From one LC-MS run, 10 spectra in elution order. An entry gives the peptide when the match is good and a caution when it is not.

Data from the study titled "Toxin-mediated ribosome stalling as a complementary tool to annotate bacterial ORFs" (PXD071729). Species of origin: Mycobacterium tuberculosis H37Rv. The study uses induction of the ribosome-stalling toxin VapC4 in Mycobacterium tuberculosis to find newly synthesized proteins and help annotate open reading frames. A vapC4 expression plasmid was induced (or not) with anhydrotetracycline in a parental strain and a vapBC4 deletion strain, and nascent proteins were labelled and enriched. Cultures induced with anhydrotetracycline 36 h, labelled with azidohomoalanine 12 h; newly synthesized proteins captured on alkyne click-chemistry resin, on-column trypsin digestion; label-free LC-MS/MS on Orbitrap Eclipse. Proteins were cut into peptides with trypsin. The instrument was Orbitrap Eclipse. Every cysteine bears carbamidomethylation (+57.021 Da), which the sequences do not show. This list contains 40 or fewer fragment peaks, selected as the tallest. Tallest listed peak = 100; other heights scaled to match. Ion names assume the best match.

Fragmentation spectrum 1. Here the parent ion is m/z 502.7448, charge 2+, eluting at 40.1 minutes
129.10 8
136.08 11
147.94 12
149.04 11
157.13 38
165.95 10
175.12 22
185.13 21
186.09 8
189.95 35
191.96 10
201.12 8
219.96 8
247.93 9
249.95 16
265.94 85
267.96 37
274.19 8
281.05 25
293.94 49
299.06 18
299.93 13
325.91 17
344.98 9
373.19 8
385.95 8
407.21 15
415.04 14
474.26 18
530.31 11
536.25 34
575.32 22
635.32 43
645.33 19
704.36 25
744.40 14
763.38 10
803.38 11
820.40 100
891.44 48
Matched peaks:
- y1, 175.12
- y4, 530.31
- y5, 645.33
- y6, 744.40
First choice: EMVDQINR
Match confidence: 90%
Precursor mass error: -0.6 ppm
Measured neutral mass: 1003.475 Da
Residues the ladder does not order: E1-M2, Q5-N7
Another precursor seems to contribute: LAGQVETMR (2+, m/z 502.76): b2 185.13, y3 407.21, y4 536.25, y5 635.32, y6 763.38, y7 820.40, y8 891.44

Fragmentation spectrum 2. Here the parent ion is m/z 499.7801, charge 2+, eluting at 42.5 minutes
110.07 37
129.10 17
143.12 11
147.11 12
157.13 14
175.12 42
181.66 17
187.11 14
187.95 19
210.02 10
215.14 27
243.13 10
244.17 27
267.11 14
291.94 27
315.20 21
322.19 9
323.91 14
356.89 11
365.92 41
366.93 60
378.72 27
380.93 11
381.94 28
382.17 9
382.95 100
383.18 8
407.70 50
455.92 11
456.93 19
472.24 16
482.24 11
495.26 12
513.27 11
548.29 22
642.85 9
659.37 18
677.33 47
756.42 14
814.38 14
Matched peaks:
- y1, 147.11
- y2, 244.17
- y7, 659.37
- y8, 756.42
- y8 2+, 378.72
- b2, 243.13
- y1-H2O, 129.10
- a2, 215.14
First choice: LEPGGSTIPK
Match confidence: 90%
Precursor mass error: +1.2 ppm
Measured neutral mass: 997.546 Da
Residues the ladder does not order: L1-E2, G4-I8
Another precursor seems to contribute: ALHEMLER (2+, m/z 499.76): y1 175.12, b3 322.19, y4 548.29, y5 677.33, y6 814.38

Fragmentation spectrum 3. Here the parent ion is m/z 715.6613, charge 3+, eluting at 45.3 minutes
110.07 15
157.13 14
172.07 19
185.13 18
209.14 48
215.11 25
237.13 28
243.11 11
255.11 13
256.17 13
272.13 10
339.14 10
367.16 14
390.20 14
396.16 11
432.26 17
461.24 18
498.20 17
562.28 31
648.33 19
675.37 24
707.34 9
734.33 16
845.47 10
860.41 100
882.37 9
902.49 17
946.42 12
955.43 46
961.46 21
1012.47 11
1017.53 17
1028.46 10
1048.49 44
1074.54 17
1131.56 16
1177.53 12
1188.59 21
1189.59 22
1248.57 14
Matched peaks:
- y10, 1028.46
- b2, 237.13
- b7, 734.33
- y20-NH3 2+, 946.42
- a2, 209.14
- H immonium, 110.07
First choice: HVPPGDMPGGTAAADAAHTEDK
Match confidence: 60%
Not ruled out: anything else (40%)
Measured neutral mass: 2143.962 Da

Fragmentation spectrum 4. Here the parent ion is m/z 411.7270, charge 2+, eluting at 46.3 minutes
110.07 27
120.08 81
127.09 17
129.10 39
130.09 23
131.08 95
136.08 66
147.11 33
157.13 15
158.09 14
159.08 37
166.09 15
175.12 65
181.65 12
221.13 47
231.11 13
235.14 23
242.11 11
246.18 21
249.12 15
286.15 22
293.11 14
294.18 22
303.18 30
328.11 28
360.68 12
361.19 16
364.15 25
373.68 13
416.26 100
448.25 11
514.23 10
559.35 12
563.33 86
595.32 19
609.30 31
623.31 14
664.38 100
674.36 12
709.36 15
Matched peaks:
- y1, 175.12
- y2, 303.18
- y3, 416.26
- y4, 563.33
- y5, 664.38
- b2, 159.08
- y1-NH3, 158.09
- y2-NH3, 286.15
- b3-H2O, 242.11
- a2, 131.08
- int TF-CO, 221.13
- int TF-H2O, 231.11
- int TF, 249.12
- F immonium, 120.08
First choice: SATFLQR
Match confidence: 99%
Precursor mass error: -0.1 ppm
Measured neutral mass: 821.439 Da
Residues the ladder does not order: S1-A2

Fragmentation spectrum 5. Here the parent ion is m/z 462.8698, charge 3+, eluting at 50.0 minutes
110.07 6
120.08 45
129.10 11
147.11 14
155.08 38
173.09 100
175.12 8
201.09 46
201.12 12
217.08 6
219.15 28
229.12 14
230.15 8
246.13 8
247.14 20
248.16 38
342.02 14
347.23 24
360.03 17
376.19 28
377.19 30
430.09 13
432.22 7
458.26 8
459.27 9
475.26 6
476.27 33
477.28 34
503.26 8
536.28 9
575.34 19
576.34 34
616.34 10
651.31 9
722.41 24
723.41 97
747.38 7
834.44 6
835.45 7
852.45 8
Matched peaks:
- y1, 175.12
- y4, 432.22
- y5, 503.26
- y6, 616.34
- y7, 747.38
- a2, 217.08
- H immonium, 110.07
First choice: DEEEHMLAEAGR
Match confidence: 90%
Precursor mass error: -0.4 ppm
Measured neutral mass: 1385.588 Da
Residues the ladder does not order: D1-H5, E9-G11

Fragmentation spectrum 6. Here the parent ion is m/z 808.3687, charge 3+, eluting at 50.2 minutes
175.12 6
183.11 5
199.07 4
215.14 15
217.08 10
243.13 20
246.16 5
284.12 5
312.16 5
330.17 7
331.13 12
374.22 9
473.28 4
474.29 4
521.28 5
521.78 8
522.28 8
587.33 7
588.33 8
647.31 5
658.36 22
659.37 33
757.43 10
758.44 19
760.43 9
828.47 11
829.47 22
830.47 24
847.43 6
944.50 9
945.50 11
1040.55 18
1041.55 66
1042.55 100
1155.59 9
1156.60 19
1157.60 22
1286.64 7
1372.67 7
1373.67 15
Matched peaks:
- y1, 175.12
- y6, 647.31
- y8, 847.43
First choice: LLTNDGSNGESGESSQSINDAATR
Match confidence: 60%
Not ruled out: anything else (40%)
Measured neutral mass: 2422.084 Da
Another precursor seems to contribute: IESENPDAVANVQAR (2+, m/z 806.90): b2 243.13, y2 246.16, b3 330.17, y3 374.22, y4 473.28, y5 587.33, y6 658.36, y7 757.43, y8 828.47, y10 1040.55

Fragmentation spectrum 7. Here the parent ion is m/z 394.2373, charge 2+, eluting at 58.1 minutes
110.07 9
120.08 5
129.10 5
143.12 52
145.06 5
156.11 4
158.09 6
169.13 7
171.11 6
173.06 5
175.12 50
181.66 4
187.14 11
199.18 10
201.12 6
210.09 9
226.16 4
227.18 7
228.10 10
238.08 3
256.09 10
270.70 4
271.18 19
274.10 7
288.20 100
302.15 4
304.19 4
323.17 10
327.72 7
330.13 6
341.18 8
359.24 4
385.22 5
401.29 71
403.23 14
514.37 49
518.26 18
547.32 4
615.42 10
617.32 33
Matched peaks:
- y1, 175.12
- y2, 288.20
- y3, 401.29
- y4, 514.37
- y5, 615.42
- b2, 173.06
- b3, 274.10
- y1-NH3, 158.09
- y2-NH3, 271.18
- y6-H2O 2+, 327.72
- b3-H2O, 256.09
- a2, 145.06
- int LI-CO, 199.18
- int LI, 227.18
First choice: DGTLILR
Match confidence: 99%
Precursor mass error: +0.1 ppm
Measured neutral mass: 786.460 Da
Residues the ladder does not order: D1-G2

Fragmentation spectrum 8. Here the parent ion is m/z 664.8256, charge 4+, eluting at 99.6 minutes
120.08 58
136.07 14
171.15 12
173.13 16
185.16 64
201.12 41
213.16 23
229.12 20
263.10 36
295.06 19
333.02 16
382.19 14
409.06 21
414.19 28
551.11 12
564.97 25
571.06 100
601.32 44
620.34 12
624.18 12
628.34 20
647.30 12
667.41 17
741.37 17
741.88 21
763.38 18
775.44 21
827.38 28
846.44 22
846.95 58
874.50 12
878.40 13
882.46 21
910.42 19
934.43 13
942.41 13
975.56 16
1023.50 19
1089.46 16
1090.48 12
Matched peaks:
- y7, 827.38
- y7 2+, 414.19
- y8, 942.41
- y9, 1089.46
- b2, 213.16
- y7-CH4SO, 763.38
- y7-CH4SO 2+, 382.19
- a2, 185.16
- F immonium, 120.08
First choice: IVTVDLHTDQIQGFFDGPVDHM[+15.9949]R
Match confidence: 60%
Not ruled out: anything else (40%)
Measured neutral mass: 2655.273 Da

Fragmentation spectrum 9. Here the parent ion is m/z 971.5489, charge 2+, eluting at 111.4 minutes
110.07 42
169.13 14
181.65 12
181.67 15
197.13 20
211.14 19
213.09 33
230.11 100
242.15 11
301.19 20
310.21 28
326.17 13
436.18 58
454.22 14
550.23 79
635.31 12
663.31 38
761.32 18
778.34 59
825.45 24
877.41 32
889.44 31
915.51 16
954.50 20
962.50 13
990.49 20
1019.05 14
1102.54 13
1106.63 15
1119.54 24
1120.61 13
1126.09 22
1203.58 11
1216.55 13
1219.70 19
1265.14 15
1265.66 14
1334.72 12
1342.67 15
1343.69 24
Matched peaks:
- y10, 1120.61
- y11, 1219.70
- b2, 211.14
- b3, 310.21
First choice: IPVIGENVDDIVGVVYLK
Match confidence: 60%
Not ruled out: anything else (40%)
Measured neutral mass: 1941.083 Da

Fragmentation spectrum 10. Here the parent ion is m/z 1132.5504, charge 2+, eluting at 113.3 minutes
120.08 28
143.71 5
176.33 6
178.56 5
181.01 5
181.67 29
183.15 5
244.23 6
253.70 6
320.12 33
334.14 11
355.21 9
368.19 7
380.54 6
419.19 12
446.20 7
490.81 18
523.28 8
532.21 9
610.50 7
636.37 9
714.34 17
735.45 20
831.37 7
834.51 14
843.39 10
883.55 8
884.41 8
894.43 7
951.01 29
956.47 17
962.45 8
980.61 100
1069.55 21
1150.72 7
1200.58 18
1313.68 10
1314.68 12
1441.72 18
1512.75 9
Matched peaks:
- y3, 355.21
- y6, 714.34
- y7, 843.39
- y8, 956.47
- y9, 1069.55
- y10, 1200.58
- y11, 1313.68
- y13, 1441.72
- y14, 1512.75
- b3, 320.12
- b4, 419.19
- F immonium, 120.08
- y11 iso1, 1314.68
First choice: DGFVFGEAGALMLIETEEHAK
Match confidence: 99%
Precursor mass error: +1.4 ppm
Measured neutral mass: 2263.086 Da
Residues the ladder does not order: D1-F3, F5-E7, G9-A10, T16-E18, H19-K21
Another precursor seems to contribute: ADFLSELDAPAQAGTESAVSGVEGLPPGSALLVVK (3+, m/z 1132.59): y9 883.55, b9 962.45, y10 980.61, y12 1150.72